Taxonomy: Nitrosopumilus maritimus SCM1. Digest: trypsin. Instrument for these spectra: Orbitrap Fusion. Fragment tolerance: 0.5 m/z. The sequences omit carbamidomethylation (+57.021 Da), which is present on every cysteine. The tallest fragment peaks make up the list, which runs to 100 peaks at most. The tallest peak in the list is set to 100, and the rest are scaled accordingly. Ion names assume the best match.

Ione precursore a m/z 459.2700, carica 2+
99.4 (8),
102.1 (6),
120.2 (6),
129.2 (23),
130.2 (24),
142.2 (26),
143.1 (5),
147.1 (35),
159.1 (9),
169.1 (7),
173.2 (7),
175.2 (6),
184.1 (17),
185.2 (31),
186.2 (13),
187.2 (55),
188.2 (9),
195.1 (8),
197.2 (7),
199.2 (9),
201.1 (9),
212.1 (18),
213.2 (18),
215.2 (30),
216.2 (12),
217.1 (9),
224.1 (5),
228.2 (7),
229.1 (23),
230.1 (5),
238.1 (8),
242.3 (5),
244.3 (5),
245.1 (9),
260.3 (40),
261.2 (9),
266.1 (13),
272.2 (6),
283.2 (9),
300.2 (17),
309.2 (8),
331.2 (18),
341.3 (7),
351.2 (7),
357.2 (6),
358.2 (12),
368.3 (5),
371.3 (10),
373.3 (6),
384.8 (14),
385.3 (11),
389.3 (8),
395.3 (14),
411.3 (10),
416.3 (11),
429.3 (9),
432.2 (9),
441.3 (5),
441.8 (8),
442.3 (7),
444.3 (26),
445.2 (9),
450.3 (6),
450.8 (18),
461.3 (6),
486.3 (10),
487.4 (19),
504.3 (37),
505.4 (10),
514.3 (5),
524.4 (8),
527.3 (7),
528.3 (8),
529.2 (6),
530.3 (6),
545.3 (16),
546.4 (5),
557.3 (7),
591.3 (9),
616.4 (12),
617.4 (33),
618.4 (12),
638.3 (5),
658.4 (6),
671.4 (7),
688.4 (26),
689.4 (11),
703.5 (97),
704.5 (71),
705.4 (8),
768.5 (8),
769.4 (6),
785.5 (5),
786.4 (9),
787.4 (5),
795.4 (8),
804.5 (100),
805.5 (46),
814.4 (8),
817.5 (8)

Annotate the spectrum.
147.1: y1, 260.3: y2, 373.3: y3, 487.4: y4, 244.3: y4 2+, 616.4: y5, 703.5: y6, 804.5: y7, 215.2: b2, 545.3: b5, 658.4: b6, 129.2: y1-H2O, 130.2: y1-NH3, 242.3: y2-H2O, 197.2: b2-H2O, 527.3: b5-H2O, 528.3: b5-NH3, 187.2: a2, 546.4: b5 isotope, 805.5: y7 isotope

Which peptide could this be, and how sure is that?
  ITSENLIK (confidence 0.99)

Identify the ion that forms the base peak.
Peak at m/z 804.5, assigned y7: the last 7 residues (TSENLIK), charge 1+.

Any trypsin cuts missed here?
No site was missed.

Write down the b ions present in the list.
b2, b5 and b6.

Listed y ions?
y1, y2, y3, y4, y5, y6 and y7.